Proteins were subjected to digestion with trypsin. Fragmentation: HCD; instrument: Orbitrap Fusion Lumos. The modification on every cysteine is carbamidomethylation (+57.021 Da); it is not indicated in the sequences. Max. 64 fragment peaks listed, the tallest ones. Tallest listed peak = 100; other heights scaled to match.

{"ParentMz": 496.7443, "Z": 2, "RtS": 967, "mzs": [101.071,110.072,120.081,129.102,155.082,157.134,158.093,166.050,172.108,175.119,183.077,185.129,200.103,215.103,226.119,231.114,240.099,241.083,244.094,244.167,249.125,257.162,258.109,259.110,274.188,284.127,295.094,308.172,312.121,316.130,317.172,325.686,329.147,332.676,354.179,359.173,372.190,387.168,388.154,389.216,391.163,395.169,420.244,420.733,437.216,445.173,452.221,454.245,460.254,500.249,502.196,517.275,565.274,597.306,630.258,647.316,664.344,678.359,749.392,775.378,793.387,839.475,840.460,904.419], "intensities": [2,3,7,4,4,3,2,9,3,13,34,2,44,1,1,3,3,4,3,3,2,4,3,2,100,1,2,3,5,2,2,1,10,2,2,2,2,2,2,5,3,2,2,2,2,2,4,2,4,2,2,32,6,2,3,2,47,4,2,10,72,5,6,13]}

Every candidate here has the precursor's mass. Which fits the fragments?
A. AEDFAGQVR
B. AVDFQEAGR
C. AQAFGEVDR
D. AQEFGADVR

Best fit: D
Matched b and y ions: 2 for A, 2 for B, 4 for C and 10 for D.

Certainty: secure, 99%
Peaks accounted for:
- 175.119: y(1)
- 274.188: y(2)
- 389.216: y(3)
- 460.254: y(4)
- 517.275: y(5)
- 664.344: y(6)
- 332.676: y(6)^2+
- 793.387: y(7)
- 200.103: b(2)
- 329.147: b(3)
- 158.093: y(1)-17
- 257.162: y(2)-17
- 372.190: y(3)-17
- 500.249: y(5)-17
- 647.316: y(6)-17
- 775.378: y(7)-18
- 904.419: y(8)-17
- 452.221: y(8)-18^2+
- 183.077: b(2)-17
- 312.121: b(3)-17
- 172.108: a(2)
- 215.103: DV internal
- 240.099: QE-18 internal
- 244.094: GAD internal
- 258.109: QE internal
- 391.163: FGAD internal
- 101.071: Q immonium
- 120.081: F immonium